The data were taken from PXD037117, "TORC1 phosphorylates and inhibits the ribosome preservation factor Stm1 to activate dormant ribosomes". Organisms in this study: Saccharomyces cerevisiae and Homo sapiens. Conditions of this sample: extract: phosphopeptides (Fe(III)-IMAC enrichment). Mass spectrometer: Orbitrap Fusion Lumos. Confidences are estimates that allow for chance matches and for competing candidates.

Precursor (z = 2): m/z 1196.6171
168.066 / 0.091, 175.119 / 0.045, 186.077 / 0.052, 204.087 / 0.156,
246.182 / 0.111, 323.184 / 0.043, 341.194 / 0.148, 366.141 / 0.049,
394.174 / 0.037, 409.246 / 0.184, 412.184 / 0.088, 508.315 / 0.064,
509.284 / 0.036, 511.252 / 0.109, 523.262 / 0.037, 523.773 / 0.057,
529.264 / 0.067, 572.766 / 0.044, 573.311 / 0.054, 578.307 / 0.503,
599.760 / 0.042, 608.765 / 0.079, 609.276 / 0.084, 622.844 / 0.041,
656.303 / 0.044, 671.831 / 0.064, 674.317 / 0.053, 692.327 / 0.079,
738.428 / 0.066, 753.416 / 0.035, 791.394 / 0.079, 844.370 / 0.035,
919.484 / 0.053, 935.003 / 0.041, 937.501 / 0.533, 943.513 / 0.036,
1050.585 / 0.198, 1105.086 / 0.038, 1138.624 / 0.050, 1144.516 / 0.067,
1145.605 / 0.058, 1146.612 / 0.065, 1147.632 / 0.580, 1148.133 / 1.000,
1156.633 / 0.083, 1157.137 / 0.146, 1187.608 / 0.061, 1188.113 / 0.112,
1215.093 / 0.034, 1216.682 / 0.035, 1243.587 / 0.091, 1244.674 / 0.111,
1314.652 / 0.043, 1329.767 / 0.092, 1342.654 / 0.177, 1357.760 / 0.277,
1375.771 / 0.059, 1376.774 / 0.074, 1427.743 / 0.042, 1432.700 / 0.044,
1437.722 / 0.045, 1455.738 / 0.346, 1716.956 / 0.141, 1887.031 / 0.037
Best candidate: SPRPAS[+79.9663]PASNVVVLPSGSTVYVK
Reliability: 95%
Lower-ranked matches: none close
Chemical formula: C103H171N28O35P | Theoretical neutral mass: 2391.2199 Da | Precursor mass error: -0.1 ppm | Intensity explained: 74% | Bond coverage: 12 of 22 | Precursor neutral mass: 2391.220 Da
Ions assigned: y2+ at 246.18, y3+ at 409.25, y4+ at 508.32, y7+ at 753.42, y9+ at 937.50, y10+ at 1050.59, y17+ at 1716.96, b3+ at 341.19, b5+ at 509.28, b8+ at 844.37, b11+ at 1144.52, b11++ at 572.77, b12+ at 1243.59, b13+ at 1342.65, b13++ at 671.83, b14+ at 1455.74, y9-H2O+ at 919.48, b3-H2O+ at 323.18, b6-H3PO4+ at 578.31, b11-H3PO4++ at 523.77, b12-H3PO4+ at 1145.61, b12-H3PO4++ at 573.31, b13-H3PO4+ at 1244.67, b13-H3PO4++ at 622.84, b14-H3PO4+ at 1357.76, b14-H2O+ at 1437.72, b20-H3PO4++ at 943.51, a13+ at 1314.65, a14+ at 1427.74, p-H3PO4++ at 1147.63, p-H2O++ at 1187.61, p-NH3++ at 1188.11, internal PSGSTV at 529.26, b12-H3PO4+ iso1 at 1146.61, p-H3PO4++ iso1 at 1148.13